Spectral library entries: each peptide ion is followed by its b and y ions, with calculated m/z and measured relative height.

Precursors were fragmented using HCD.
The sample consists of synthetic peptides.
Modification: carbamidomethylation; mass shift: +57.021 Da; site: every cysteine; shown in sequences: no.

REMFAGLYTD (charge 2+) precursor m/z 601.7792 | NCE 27
<peaks>
134.045:42 "y1+"
235.092:83 "y2+"
398.156:16 "y3+"
403.205:10 "b7++"
484.737:7 "b8++"
535.260:34 "b9++"
635.297:9 "b5+"
692.318:24 "b6+"
805.403:100 "b7+"
968.466:82 "b8+"
</peaks>

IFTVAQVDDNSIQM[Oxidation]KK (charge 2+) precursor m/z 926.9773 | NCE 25
<peaks>
362.207:25 "b3+"
550.302:21 "y4+"
696.843:52 "y12++"
746.377:31 "y13++"
759.440:29 "b7+"
796.901:70 "y14++"
864.461:62 "y7+"
870.435:21 "y15++"
874.467:26 "b8+"
979.488:27 "y8+"
1094.515:100 "y9+"
1193.583:53 "y10+"
1321.642:66 "y11+"
1392.679:51 "y12+"
</peaks>

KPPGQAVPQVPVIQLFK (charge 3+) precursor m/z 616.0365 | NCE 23
<peaks>
147.113:1 "y1+"
226.155:1 "b2+"
290.166:3 "b6++"
294.181:1 "y2+"
339.700:5 "b7++"
388.227:3 "b8++"
422.768:85 "y7++"
452.256:35 "b9++"
472.302:5 "y8++"
501.790:49 "b10++"
535.324:1 "y4+"
579.325:6 "b6+"
584.858:38 "y10++"
599.851:1 "b12++"
634.392:1 "y11++"
648.408:4 "y5+"
678.393:35 "b7+"
747.476:2 "y6+"
844.529:100 "y7+"
903.505:26 "b9+"
943.598:7 "y8+"
1002.573:32 "b10+"
1071.656:2 "y9+"
1168.709:9 "y10+"
</peaks>

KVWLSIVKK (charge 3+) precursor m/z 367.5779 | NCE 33
<peaks>
147.113:44 "y1+"
187.642:5 "y3++"
207.629:1 "b3++"
228.171:64 "b2+"
244.184:4 "y4++"
275.208:100 "y2+"
287.700:5 "y5++"
307.687:1 "b5++"
374.276:82 "y3+"
414.250:31 "b3+"
437.281:2 "y7++"
486.816:1 "y8++"
487.360:28 "y4+"
527.334:23 "b4+"
574.392:50 "y5+"
614.366:12 "b5+"
687.476:18 "y6+"
727.450:2 "b6+"
873.556:5 "y7+"
</peaks>

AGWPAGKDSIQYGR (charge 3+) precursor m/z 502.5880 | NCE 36
<peaks>
129.066:9 "b2+"
175.119:68 "y1+"
198.106:5 "y3++"
232.140:18 "y2+"
392.193:5 "b8++"
395.204:38 "y3+"
483.754:8 "y8++"
512.265:29 "y9++"
523.262:56 "y4+"
547.783:37 "y10++"
596.309:54 "y11++"
636.346:10 "y5+"
723.378:73 "y6+"
838.405:100 "y7+"
966.500:17 "y8+"
1023.522:49 "y9+"
1094.559:37 "y10+"
</peaks>